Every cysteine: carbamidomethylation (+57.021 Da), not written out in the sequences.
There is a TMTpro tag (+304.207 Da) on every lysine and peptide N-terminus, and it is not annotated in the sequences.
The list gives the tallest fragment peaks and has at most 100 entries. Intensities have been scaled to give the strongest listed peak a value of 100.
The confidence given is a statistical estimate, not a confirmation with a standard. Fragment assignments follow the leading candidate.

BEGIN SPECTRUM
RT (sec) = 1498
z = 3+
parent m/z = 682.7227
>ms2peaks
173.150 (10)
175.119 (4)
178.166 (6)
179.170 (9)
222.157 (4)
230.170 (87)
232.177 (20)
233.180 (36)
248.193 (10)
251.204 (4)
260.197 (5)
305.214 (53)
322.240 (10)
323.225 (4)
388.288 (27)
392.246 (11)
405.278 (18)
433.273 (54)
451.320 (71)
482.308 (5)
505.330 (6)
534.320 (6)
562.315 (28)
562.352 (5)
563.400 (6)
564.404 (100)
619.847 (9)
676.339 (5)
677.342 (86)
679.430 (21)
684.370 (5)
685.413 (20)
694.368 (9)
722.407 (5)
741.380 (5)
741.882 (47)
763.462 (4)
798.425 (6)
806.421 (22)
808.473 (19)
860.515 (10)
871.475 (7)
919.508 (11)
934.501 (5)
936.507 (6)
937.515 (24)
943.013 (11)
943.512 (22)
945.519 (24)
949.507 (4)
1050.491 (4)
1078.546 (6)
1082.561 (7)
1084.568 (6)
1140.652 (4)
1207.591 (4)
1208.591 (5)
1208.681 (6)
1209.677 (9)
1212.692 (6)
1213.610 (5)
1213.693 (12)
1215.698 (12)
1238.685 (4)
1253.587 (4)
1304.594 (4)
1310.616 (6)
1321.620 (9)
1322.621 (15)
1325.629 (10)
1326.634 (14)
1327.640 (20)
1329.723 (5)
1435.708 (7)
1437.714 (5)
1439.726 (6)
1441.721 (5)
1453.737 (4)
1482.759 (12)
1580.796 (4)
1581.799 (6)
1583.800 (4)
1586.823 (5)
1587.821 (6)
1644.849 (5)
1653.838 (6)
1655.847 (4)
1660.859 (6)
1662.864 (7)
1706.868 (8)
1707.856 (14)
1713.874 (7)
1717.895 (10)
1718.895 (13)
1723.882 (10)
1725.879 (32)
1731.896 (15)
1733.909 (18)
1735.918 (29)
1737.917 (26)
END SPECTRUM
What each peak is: y1 +K 451.320 | y2 +L 564.404 | y3 +D 679.430 | y4 +E 808.473 | y5 +E 937.515 | y6^2+ +K 685.413 | b1 +Q 433.273 | b2 +E 562.315 | b3 +D 677.342 | b5 +KE 1238.685 | b5^2+ 619.847 | b6^2+ +E 684.370 | b7 +D 1482.759 | b7^2+ 741.882 | b8^2+ +L 798.425 | y5-H2O 919.508 | a1 405.278 | a2 534.320 | internal-EDKE 806.421 | whole tag 305.214
Candidates:
#1 QEDKEEDLK (prob. 99%)
PTMs: only the fixed ones
Calculated mass: 2045.1462 Da
Precursor error: +0.0 ppm
Backbone bonds with an ion: 8 of 8
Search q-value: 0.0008
Taxon: Rattus norvegicus
Neutral mass: 2045.146 Da
Residues the ladder does not order: none

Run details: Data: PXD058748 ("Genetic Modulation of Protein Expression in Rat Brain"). The biological material was derived from Rattus norvegicus. Conditions of this sample: material: whole brain. enzyme=trypsin. Mass spectrometer: Orbitrap Fusion. Fragmentation method: HCD.